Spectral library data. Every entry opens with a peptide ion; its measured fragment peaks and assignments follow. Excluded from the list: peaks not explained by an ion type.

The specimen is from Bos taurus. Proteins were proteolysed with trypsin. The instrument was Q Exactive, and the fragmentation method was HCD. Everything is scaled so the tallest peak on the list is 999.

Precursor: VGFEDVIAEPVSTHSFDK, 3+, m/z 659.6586
147.113 245 [y1]
157.097 138 [b2]
304.166 104 [b3]
314.173 78 [internal IAE]
328.187 133 [internal DVI]
344.145 77 [internal EDV]
392.145 181 [internal FED]
409.210 97 [y3]
449.168 88 [internal GFED]
496.240 103 [y4]
509.253 539 [y9(2+)]
530.223 86 [b5-H2O]
548.233 165 [b5]
564.771 144 [y10-H2O(2+)]
609.288 155 [y11(2+)]
633.300 104 [y5]
647.297 268 [b6]
665.834 150 [y12(2+)]
666.336 157 [y12(2+) M+1]
734.350 105 [y6]
760.391 77 [b7]
772.883 78 [y14(2+)]
821.382 411 [y7]
920.459 112 [y8]
999.487 67 [y9-H2O]
1017.502 999 [y9]
1128.544 80 [y10-H2O]
1146.546 239 [y10]
1217.581 381 [y11]
1330.660 133 [y12]
Certainty: confident

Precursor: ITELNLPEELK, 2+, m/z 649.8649
147.113 180 [y1]
187.144 345 [a2]
197.129 392 [b2-H2O]
215.139 394 [b2]
260.197 98 [y2]
326.171 315 [b3-H2O]
344.181 224 [b3]
356.144 126 [internal PEE]
372.176 73 [internal EEL]
469.229 125 [internal LPEE]
554.281 88 [b5-NH3]
571.304 83 [b5]
615.335 999 [y5]
728.420 262 [y6]
842.463 574 [y7]
955.546 449 [y8]
1066.570 55 [y9-H2O]
1067.573 92 [y9-NH3]
1084.590 537 [y9]
1185.646 270 [y10]
Certainty: confident

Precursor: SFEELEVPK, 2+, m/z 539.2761
147.113 567 [y1]
207.113 999 [a2]
217.099 311 [b2-H2O]
226.156 96 [y2-H2O]
235.108 669 [b2]
244.166 515 [y2]
343.237 123 [y3]
530.271 90 [prec-H2O(2+)]
585.358 89 [y5]
714.410 113 [y6]
843.448 371 [y7]
Certainty: confident